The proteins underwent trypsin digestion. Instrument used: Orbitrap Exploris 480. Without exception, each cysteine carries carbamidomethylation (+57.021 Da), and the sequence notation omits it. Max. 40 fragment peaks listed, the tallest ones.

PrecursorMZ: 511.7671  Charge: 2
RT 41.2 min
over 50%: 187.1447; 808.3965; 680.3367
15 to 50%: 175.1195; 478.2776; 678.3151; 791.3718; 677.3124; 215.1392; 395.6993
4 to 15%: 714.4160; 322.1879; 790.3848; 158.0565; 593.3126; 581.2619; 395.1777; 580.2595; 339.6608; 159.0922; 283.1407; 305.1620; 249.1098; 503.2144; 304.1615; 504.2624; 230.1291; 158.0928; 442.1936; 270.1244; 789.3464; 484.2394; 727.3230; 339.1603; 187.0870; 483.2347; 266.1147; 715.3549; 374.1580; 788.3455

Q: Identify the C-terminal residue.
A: Arginine, i.e. R.

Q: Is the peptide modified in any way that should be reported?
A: No, there is none to report.

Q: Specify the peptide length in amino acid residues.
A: 9 residues in total.

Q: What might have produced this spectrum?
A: TLQSDGVFR (99%)

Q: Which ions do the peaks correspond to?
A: 158.0928 -> y1-NH3+, 175.1195 -> y1+, 187.1447 -> a2+, 215.1392 -> b2+, 305.1620 -> y2-NH3+, 322.1879 -> y2+, 395.6993 -> y7-H2O++, 478.2776 -> y4+, 680.3367 -> y6+, 790.3848 -> y7-H2O+, 791.3718 -> y7-NH3+, 808.3965 -> y7+

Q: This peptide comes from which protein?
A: Photosystem II CP47 reaction center protein (psbB, P37255), residues 436 to 444.

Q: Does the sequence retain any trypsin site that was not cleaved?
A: It has none.